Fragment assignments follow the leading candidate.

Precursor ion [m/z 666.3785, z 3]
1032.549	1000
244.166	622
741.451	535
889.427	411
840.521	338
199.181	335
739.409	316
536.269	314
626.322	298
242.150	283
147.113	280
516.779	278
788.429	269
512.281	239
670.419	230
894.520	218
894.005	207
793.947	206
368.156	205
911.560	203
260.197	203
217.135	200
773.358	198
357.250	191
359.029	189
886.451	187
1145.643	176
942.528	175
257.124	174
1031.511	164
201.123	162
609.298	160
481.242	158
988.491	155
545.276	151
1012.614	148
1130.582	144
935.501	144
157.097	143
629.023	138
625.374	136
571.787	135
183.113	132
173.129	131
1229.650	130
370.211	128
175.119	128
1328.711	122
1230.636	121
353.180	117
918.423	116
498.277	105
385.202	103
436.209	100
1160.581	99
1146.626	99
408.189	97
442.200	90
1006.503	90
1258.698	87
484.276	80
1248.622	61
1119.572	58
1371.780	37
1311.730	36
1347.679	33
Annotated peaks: y1 at 147.11 | y2 at 260.20 | y4 at 512.28 | y5 at 625.37 | y6 at 788.43 | y7 at 935.50 | y8 at 1032.55 | y8^2+ at 516.78 | y9 at 1145.64 | y10 at 1258.70 | y11 at 1371.78 | y15^2+ at 942.53 | b2 at 242.15 | b3 at 370.21 | b5 at 626.32 | b6 at 739.41 | b3-NH3 at 353.18 | b4-NH3 at 481.24 | b5-NH3 at 609.30 | int PFY at 408.19 | int PFYLHD at 773.36
Proposed peptides:
1. LQQQQLLLPFYLHDLK (0.99)
Elemental formula: C95H149N23O24
Calculated monoisotopic mass: 1996.1146 Da
Matched intensity: 38%
Cleavages seen: 13 of 15
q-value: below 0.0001
From protein: Zinc finger homeobox protein 2 (Zfhx2, Q2MHN3)
Protein's organism: Mus musculus
Measured neutral mass: 1996.114 Da
Order not fixed by the main ion series: H13-D14
Another precursor seems to contribute: SNTKDITEVTAVAEAILPK (3+, m/z 667.37): y2 at 244.17 | y3 at 357.25 | y7 at 741.45 | y8 at 840.52 | b8 at 889.43 | y9 at 911.56 | b9 at 988.49 | b11 at 1160.58

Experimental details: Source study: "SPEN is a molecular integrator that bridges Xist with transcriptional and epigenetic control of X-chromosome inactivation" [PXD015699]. Sample from Mus musculus. Sample details: material: nuclear extract; extract: GFP-trap immunoprecipitate. Digestion protease: trypsin. The mass spectrometer used was Q Exactive HF-X, with HCD as the fragmentation method.